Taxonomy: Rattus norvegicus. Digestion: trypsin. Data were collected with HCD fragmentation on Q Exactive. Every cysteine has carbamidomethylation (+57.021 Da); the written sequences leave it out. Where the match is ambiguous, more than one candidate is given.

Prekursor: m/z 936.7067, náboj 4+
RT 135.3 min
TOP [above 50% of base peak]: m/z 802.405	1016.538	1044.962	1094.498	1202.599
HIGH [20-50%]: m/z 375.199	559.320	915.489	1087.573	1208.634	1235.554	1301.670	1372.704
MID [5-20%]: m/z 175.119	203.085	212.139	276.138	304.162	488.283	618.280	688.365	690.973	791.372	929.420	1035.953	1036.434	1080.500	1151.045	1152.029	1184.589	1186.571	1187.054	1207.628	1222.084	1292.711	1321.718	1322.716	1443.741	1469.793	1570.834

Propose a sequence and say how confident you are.
M[Oxidation]KPEFESAAEVLHGDAESSGVLAAVDATINEALAER 99%

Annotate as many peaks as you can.
* 1202.599 = y11
* 1094.498 = b21++
* 802.405 = y7
* 1044.962 = b20++
* 1016.538 = y9
* 915.489 = y8
* 1235.554 = b11
* 1087.573 = y10
* 1301.670 = y12
* 375.199 = y3
* 1372.704 = y13
* 559.320 = y5
* 929.420 = b17++
* 276.138 = b2
* 488.283 = y4
* 1151.045 = b22++
* 175.119 = y1
* 1035.953 = b20-H2O++
* 1184.589 = y11-H2O
* 688.365 = y6
* 1222.084 = b24++
* 304.162 = y2
* 1443.741 = y14
* 618.280 = b11++
* 212.139 = b2-CH4SO
* 791.372 = b23+++

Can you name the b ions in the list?
b2, b11, b17, b20, b21, b22, b23 and b24.

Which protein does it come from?
Protein disulfide-isomerase A5 (Pdia5, Q5I0H9), residues 309 to 344.

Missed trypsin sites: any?
Count: 0.